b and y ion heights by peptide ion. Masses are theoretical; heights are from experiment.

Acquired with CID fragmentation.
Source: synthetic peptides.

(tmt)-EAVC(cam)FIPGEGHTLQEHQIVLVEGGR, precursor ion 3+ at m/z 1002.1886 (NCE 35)
289.162 4 y3
359.213 6 b1
418.204 9 y4
430.250 9 b2
517.273 9 y5
529.318 10 b3
554.317 2 y10(2+)
630.357 20 y6
689.349 9 b4
713.853 10 b11(2+)
729.425 20 y7
739.410 8 y13(2+)
764.377 9 b12(2+)
789.934 8 y14(2+)
820.919 7 b13(2+)
836.417 34 b5
842.509 18 y8
858.463 9 y15(2+)
884.948 7 b14(2+)
886.974 16 y16(2+)
949.501 100 b6
951.495 13 y17(2+)
970.568 51 y9
980.006 3 y18(2+)
1017.999 10 b16(2+)
1028.532 57 y19(2+)
1046.554 2 b7
1082.028 14 b17(2+)
1085.074 11 y20(2+)
1103.576 4 b8
1107.627 27 y10
1138.570 16 b18(2+)
1158.608 5 y21(2+)
1188.104 29 b19(2+)
1232.618 14 b9
1236.670 20 y11
1238.624 15 y22(2+)
1244.646 17 b20(2+)
1288.158 6 y23(2+)
1289.640 9 b10
1294.181 16 b21(2+)
1323.677 10 y24(2+)
1358.702 15 b22(2+)
1364.728 18 y12
1387.213 1 b23(2+)
1415.723 6 b24(2+)
1426.699 9 b11
1477.812 12 y13
1527.746 2 b12
1578.860 8 y14
1768.889 3 b14
1772.940 1 y16
1897.932 1 b15

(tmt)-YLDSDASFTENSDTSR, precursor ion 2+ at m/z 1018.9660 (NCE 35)
363.199 18 y3
393.234 18 b1
478.226 6 y4
506.318 12 b2
621.345 91 b3
679.301 18 y6
708.377 6 b4
808.343 6 y7
822.853 3 y15(2+)
823.404 100 b5
894.441 15 b6
909.391 9 y8
981.473 15 b7
1056.459 12 y9
1128.541 9 b8
1143.491 12 y10
1214.528 88 y11
1229.589 6 b9
1329.555 6 y12
1358.631 15 b10
1416.587 76 y13
1472.674 3 b11
1531.614 15 y14
1644.698 15 y15
1674.733 26 b13
1862.813 3 b15

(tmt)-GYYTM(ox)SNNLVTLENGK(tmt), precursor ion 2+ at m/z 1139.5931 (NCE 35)
376.276 7 y1
433.297 7 y2
450.255 11 b2
547.340 32 y3
608.859 4 y9(2+)
613.318 29 b3
676.383 32 y4
714.366 32 b4
789.467 36 y5
861.401 11 b5
890.514 100 y6
948.433 14 b6
989.583 43 y7
996.501 7 y15(2+)
1062.476 21 b7
1102.667 29 y8
1176.519 18 b8
1216.710 14 y9
1289.603 25 b9
1330.753 11 y10
1388.672 39 b10
1417.785 25 y11
1489.719 11 b11
1564.820 11 y12
1602.803 7 b12
1665.868 11 y13
1731.846 14 b13
1828.931 7 y14
1902.911 4 b15

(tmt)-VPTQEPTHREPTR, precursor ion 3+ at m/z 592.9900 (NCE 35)
175.119 3 y1
329.239 24 b1
373.219 22 y3
398.215 3 y6(2+)
448.738 1 y7(2+)
497.265 100 y8(2+)
502.262 4 y4
527.339 3 b3
560.303 12 b8(2+)
561.786 2 y9(2+)
638.354 8 b9(2+)
655.398 5 b4
702.875 27 b10(2+)
724.866 93 y12(2+)
784.440 38 b5
801.925 10 b12(2+)
982.541 1 b7

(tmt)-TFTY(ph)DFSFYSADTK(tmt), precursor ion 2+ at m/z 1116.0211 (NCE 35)
331.218 5 b1
376.276 35 y1
477.323 95 y2
478.286 28 b2
574.295 4 y8(2+)
579.334 9 b3
592.350 16 y3
647.829 2 y9(2+)
663.387 17 y4
705.343 3 y10(2+)
750.419 35 y5
822.364 10 b4
826.858 6 y11(2+)
877.382 4 y12(2+)
913.483 47 y6
937.391 100 b5
950.916 11 y13(2+)
1060.551 49 y7
1084.459 84 b6
1147.583 31 y8
1171.491 7 b7
1294.652 100 y9
1318.559 11 b8
1409.679 16 y10
1481.623 28 b9
1568.655 4 b10
1639.692 6 b11
1652.708 7 y11
1753.756 13 y12
1754.719 60 b12
1855.766 10 b13
1900.824 13 y13

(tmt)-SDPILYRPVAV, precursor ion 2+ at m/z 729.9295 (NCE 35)
317.202 6 b1
385.245 2 y4
432.229 76 b2
514.319 7 y9(2+)
529.282 4 b3
537.811 15 b7(2+)
541.346 5 y5
571.832 4 y10(2+)
586.337 3 b8(2+)
635.871 7 b9(2+)
642.366 9 b4
671.390 48 b10(2+)
704.409 4 y6
755.450 8 b5
817.493 3 y7
918.513 4 b6
930.577 2 y8
1027.630 100 y9
1074.615 2 b7
1142.657 3 y10

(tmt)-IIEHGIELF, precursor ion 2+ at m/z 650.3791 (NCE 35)
279.170 1 y2
361.724 4 b4(2+)
390.234 13 b5(2+)
446.776 14 b6(2+)
456.338 1 b2
511.298 69 b7(2+)
567.840 100 b8(2+)
578.318 1 y5
585.381 4 b3
715.377 1 y6
722.440 8 b4
779.461 3 b5
892.545 8 b6
1021.588 2 b7

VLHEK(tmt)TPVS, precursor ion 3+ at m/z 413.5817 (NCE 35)
302.171 18 y3
380.742 3 y5(2+)
403.219 5 y4
469.287 26 b6(2+)
513.793 13 y7(2+)
517.813 23 b7(2+)
567.348 100 b8(2+)
570.335 8 y8(2+)

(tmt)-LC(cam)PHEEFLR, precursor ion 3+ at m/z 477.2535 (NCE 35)
175.119 9 y1
288.203 4 y2
343.254 8 b1
347.182 8 y5(2+)
369.202 58 b4(2+)
415.711 13 y6(2+)
433.723 60 b5(2+)
435.271 25 y3
464.238 13 y7(2+)
498.245 32 b6(2+)
503.285 53 b2
544.253 6 y8(2+)
564.314 58 y4
571.779 28 b7(2+)
600.338 8 b3
628.321 13 b8(2+)
693.357 100 y5
737.397 6 b4
830.416 8 y6
927.468 4 y7

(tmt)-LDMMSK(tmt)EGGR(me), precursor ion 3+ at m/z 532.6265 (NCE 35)
189.135 6 y1
246.156 1 y2
303.178 24 y3
343.254 7 b1
395.243 2 y5(2+)
432.220 3 y4
438.759 4 y6(2+)
458.281 50 b2
504.279 7 y7(2+)
569.799 99 y8(2+)
582.830 19 b6(2+)
589.322 6 b3
627.313 16 y9(2+)
647.351 100 b7(2+)
675.862 15 b8(2+)
704.372 31 b9(2+)
720.362 96 b4
789.478 1 y5
807.394 2 b5
876.510 5 y6
1138.591 1 y8

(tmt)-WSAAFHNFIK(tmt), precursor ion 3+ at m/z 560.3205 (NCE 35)
375.739 5 y4(2+)
376.276 67 y1
416.250 2 b1
444.269 21 y5(2+)
465.245 50 b6(2+)
489.360 75 y2
503.282 2 b2
517.803 4 y6(2+)
522.267 100 b7(2+)
574.319 7 b3
595.801 54 b8(2+)
632.356 2 y9(2+)
636.428 69 y3
645.356 32 b4
652.343 21 b9(2+)
750.471 69 y4
792.424 86 b5
887.530 3 y5
929.483 6 b6

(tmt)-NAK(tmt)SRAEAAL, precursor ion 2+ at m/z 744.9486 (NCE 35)
344.213 9 b1
415.250 4 b2
508.324 21 b5(2+)
537.827 2 y8(2+)
543.843 10 b6(2+)
573.346 9 y9(2+)
608.364 100 b7(2+)
630.357 18 y6
643.883 29 b8(2+)
679.401 96 b9(2+)
717.389 11 y7
772.508 7 b3
859.540 3 b4
1015.641 1 b5
1074.647 7 y8
1145.684 10 y9

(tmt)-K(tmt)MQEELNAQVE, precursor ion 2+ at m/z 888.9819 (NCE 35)
552.810 6 b5(2+)
587.428 3 b1
609.352 5 b6(2+)
666.373 23 b7(2+)
701.892 29 b8(2+)
718.469 1 b2
765.921 100 b9(2+)
815.455 59 b10(2+)
846.527 2 b3
975.570 3 b4
1104.612 4 b5
1217.696 5 b6
1331.739 3 b7
1402.776 4 b8

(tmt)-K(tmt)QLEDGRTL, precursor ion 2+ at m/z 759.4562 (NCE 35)
281.153 5 y5(2+)
402.217 2 y7(2+)
446.272 66 y4
479.310 4 b4(2+)
536.824 15 b5(2+)
561.299 13 y5
587.428 7 b1
643.385 20 b7(2+)
690.342 2 y6
693.909 17 b8(2+)
715.487 16 b2
803.426 3 y7
828.571 2 b3
931.484 5 y8
957.613 14 b4
1072.640 100 b5
1129.662 2 b6